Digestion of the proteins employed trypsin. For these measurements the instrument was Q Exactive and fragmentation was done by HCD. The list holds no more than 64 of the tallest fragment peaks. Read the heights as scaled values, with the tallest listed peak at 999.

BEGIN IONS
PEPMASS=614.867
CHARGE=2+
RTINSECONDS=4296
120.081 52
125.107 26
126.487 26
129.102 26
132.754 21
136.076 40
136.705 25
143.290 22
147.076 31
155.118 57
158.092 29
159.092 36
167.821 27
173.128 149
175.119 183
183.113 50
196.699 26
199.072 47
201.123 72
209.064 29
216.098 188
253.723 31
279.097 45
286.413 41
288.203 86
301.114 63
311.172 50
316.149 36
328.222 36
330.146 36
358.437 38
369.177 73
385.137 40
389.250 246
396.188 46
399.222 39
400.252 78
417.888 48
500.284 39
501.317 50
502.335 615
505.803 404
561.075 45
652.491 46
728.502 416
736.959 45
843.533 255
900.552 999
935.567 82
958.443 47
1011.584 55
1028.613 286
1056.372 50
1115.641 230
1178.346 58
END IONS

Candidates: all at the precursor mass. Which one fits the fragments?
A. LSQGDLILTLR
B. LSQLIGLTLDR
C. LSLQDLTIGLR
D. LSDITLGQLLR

(A)
b and y ion matches: 10 for A, 5 for B, 5 for C and 6 for D.

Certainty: 99%
Identified fragments: 158.092 y1-NH3 | 173.128 a2 | 175.119 y1 | 183.113 b2-H2O | 201.123 b2 | 216.098 internal SQ | 288.203 y2 | 301.114 internal QGD | 311.172 b3-H2O | 328.222 internal ILT | 369.177 b4-NH3 | 389.250 y3 | 399.222 internal GDLI | 502.335 y4 | 505.803 y9-H2O(2+) | 728.502 y6 | 843.533 y7 | 900.552 y8 | 1011.584 y9-NH3 | 1028.613 y9 | 1115.641 y10